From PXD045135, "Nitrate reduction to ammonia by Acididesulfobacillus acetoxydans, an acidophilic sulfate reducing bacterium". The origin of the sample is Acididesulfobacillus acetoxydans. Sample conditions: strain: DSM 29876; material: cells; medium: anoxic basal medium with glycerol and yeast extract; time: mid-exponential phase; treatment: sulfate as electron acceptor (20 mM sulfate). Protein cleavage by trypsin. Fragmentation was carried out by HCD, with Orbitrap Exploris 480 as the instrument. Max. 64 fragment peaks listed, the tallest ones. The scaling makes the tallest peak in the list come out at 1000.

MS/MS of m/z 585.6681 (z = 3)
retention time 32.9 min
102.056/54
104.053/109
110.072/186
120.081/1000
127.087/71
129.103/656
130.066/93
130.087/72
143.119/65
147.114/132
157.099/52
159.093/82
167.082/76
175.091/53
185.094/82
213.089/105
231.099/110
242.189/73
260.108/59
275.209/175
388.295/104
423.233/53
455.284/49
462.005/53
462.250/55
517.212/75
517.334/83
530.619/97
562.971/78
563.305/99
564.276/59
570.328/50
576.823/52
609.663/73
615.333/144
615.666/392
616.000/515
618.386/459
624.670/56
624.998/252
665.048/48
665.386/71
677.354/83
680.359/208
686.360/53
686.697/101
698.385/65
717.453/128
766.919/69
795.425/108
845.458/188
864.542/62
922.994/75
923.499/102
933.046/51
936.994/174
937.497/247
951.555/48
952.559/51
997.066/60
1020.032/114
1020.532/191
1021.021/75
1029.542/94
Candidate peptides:
1. AVAAATAALGLPAIYEPR (confidence 0.60)
2. LNDADNVAVALRDLKK (confidence 0.05)
3. another sequence or form (confidence 0.35)
Another sequence also explains some of the peaks.
Measured neutral mass: 1753.982 Da
Peak labels (top candidate):
102.056 → imm. E
143.119 → a2
423.233 → y7^2
564.276 → y4
677.354 → y5
845.458 → y7